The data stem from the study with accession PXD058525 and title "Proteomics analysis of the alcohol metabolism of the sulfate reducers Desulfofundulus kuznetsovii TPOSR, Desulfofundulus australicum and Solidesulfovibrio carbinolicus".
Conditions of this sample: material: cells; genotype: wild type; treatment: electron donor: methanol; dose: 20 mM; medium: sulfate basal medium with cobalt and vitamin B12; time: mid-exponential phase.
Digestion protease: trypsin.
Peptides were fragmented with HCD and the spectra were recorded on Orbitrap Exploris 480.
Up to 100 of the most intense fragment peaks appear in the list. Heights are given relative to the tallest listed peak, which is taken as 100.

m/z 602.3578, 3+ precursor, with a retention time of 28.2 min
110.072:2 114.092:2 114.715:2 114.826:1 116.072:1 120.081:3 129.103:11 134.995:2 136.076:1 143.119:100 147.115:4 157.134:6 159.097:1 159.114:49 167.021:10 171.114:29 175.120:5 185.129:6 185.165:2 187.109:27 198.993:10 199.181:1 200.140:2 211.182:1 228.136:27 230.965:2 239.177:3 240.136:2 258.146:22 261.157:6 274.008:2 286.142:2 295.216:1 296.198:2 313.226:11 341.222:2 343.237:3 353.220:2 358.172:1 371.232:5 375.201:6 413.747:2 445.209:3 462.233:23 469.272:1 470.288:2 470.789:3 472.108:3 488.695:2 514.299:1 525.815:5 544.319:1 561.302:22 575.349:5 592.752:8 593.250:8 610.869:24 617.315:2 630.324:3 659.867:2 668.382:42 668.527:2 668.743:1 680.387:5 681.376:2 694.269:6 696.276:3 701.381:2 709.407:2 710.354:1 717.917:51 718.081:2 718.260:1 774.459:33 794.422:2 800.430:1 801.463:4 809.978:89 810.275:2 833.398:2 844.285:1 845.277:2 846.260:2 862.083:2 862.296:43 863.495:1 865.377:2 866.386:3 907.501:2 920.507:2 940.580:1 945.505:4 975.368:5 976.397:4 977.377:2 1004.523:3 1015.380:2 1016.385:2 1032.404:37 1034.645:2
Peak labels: 175.120 -> y1, 680.387 -> y6, 469.272 -> y8++, 525.815 -> y9++, 575.349 -> y10++, 610.869 -> y11++, 668.382 -> y12++, 717.917 -> y13++, 774.459 -> y14++, 809.978 -> y15++, 187.109 -> b2, 258.146 -> b3, 371.232 -> b4, 920.507 -> y8-NH3, 659.867 -> y12-NH3++, 709.407 -> y13-NH3++, 801.463 -> y15-NH3++, 240.136 -> b3-H2O, 353.220 -> b4-H2O, 159.114 -> a2, 343.237 -> a4, 143.119 -> internal VA-CO, 157.134 -> internal AL-CO, 171.114 -> internal VA, 185.129 -> internal AL, 286.142 -> internal VDA, 110.072 -> imm. H
ID: SVALVDAVLTRPSLHAR (99%)
Modifications: none | Formula: C79H137N25O23 | Monoisotopic mass: 1804.0319 Da | Explained intensity: 60% | Cleavages seen: 10 of 16 | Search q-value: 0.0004